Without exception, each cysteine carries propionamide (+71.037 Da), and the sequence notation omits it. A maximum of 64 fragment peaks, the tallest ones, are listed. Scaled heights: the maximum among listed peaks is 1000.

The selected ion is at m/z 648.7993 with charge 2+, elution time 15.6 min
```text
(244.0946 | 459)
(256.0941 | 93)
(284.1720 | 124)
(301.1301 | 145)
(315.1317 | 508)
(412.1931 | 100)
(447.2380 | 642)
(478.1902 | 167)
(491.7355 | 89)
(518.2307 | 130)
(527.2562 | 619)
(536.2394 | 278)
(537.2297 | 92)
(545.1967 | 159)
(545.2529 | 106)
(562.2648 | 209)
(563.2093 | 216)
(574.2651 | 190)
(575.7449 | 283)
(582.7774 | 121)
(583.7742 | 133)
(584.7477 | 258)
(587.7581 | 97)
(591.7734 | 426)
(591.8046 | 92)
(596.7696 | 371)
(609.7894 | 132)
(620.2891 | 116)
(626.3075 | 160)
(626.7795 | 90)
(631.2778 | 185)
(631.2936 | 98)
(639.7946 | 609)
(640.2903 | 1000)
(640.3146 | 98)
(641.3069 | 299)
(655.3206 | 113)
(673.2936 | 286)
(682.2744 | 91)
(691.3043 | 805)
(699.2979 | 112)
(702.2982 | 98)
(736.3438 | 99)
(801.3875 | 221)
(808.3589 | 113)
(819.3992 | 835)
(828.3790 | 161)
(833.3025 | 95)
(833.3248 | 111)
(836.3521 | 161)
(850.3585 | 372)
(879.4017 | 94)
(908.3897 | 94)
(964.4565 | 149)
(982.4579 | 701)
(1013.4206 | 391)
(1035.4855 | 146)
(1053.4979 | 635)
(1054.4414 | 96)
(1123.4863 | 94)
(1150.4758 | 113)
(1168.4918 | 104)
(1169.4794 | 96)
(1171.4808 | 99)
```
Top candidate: NEAYKEDYHK
Reliability: 99%
Modifications: none; Chemical formula: C57H81N15O20; Theoretical neutral mass: 1295.5782 Da; Precursor error: +4.5 ppm; Explained intensity: 69%; Protein: Annexin A6 (ANXA6, P08133); Specificity: one end was not made by the enzyme; Stretches of unproven order: none
Peak assignments: b2 = 244.0946, y2 = 284.1720, internal YH = 301.1301, b3 = 315.1317, y3 = 447.2380, b4 = 478.1902, y7++ = 491.7355, y8++ = 527.2562, internal YKED = 536.2394, internal EDYH = 545.1967, y4 = 562.2648, b9++ = 575.7449, y9-H2O++ = 582.7774, y9++ = 591.7734, prec-H2O++ = 639.7946, prec-NH3++ = 640.2903, y5-H2O = 673.2936, y5 = 691.3043, y6-H2O = 801.3875, y6 = 819.3992, b7-NH3 = 833.3248, b7 = 850.3585, y7-H2O = 964.4565, y7 = 982.4579, b8 = 1013.4206, y8-H2O = 1035.4855, y8 = 1053.4979, b9 = 1150.4758

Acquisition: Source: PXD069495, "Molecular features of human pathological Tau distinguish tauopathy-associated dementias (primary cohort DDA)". In terms of species, the sample is from Homo sapiens. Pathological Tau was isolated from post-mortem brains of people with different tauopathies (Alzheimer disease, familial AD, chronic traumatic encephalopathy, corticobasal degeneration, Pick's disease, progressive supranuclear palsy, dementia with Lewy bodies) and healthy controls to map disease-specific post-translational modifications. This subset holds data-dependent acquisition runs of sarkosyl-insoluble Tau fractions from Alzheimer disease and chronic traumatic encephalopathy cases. Experimental condition: material: cerebral cortex; clinical group: Alzheimer disease; extract: sarkosyl-insoluble fraction. Digest: trypsin. Instrument for these spectra: timsTOF Pro.